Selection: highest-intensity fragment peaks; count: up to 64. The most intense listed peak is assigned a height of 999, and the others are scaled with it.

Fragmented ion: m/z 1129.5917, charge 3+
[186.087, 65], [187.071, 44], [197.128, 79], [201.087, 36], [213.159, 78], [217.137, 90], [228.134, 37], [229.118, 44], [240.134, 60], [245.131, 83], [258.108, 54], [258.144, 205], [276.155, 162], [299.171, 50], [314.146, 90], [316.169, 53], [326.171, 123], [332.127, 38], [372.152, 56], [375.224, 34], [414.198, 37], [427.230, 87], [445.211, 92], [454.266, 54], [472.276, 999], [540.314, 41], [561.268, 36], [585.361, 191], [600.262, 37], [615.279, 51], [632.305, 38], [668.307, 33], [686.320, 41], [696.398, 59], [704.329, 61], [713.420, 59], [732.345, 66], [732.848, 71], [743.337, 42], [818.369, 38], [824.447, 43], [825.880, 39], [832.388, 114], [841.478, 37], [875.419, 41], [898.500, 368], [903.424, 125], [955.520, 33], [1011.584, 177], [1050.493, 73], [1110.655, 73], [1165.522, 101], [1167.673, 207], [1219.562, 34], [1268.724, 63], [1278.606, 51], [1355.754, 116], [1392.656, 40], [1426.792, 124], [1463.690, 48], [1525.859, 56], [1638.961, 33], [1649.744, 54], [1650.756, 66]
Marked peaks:
int NA	186.087
int GE	187.071
int PV	197.128
int AE	201.087
int VL	213.159
a2	217.137
int LN	228.134
int DL	229.118
b2	245.131
int AGE	258.108
y2-H2O	258.144
y2	276.155
int LNA	299.171
int GQQ	314.146
b3	316.169
int PVE	326.171
int MAE	332.127
int NAGE	372.152
y3	375.224
int DLNA	414.198
int IGQQ	427.230
b4	445.211
y4-H2O	454.266
y4	472.276
y5	585.361
b6-H2O	615.279
b7-H2O	686.320
y6-NH3	696.398
b7	704.329
y6	713.420
y7-NH3	824.447
b8	832.388
y7	841.478
y8	898.500
b9	903.424
y9	1011.584
b10	1050.493
y10	1110.655
b11	1165.522
y11	1167.673
y12	1268.724
b12	1278.606
y13	1355.754
b13	1392.656
y14	1426.792
b14	1463.690
y15	1525.859
b16	1649.744
b16 iso1	1650.756
Leading candidate: LMAESTAQAFDLNAGEVLVASTGVIGQQLPVEK
Reliability: 0.99
Mods: none | Calculated mass: 3385.7439 Da | From protein: Arginine biosynthesis bifunctional protein ArgJ (argJ, P59611) | Organism: Chlorobaculum tepidum | Precursor neutral mass: 3385.753 Da | Residues the ladder does not order: L1-M2, S5-A7, G15-E16, V17-L18, E32-K33

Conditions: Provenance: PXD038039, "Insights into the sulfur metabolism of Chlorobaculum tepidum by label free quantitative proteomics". Sample origin: Chlorobaculum tepidum TLS. Experimental condition: material: whole cell lysate; time: 20 hours post incubation. The sample was digested using trypsin. Fragmentation mode: HCD.